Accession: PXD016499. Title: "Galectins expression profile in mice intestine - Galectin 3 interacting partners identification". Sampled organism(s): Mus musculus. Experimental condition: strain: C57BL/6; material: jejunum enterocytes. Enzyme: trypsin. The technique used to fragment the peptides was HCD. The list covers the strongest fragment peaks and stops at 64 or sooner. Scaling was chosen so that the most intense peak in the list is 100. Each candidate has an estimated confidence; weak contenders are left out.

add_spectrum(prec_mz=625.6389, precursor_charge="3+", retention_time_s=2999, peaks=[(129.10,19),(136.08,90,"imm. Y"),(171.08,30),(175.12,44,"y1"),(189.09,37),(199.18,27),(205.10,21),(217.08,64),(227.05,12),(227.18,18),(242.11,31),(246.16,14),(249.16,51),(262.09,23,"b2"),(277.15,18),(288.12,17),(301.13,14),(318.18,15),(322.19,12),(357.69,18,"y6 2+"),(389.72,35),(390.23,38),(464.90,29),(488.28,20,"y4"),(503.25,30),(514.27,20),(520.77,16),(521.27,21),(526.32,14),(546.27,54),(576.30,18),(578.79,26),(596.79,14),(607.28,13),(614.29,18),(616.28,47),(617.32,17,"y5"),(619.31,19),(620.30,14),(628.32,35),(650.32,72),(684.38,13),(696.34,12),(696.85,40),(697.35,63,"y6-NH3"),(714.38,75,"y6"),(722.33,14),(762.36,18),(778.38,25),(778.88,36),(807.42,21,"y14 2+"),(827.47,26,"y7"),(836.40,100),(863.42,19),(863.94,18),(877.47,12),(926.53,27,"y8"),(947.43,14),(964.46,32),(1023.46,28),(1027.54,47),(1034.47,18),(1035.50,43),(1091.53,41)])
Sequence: TC[+57.0215]AYTNHTVLPEALER (high)
PTMs: carbamidomethylation on C2
Molecular formula: C80H127N23O27S
Theoretical neutral mass: 1873.8992 Da
Cleavages seen: 7 of 15
Order taken from the database: T1-C2, A3-T8, A13-E15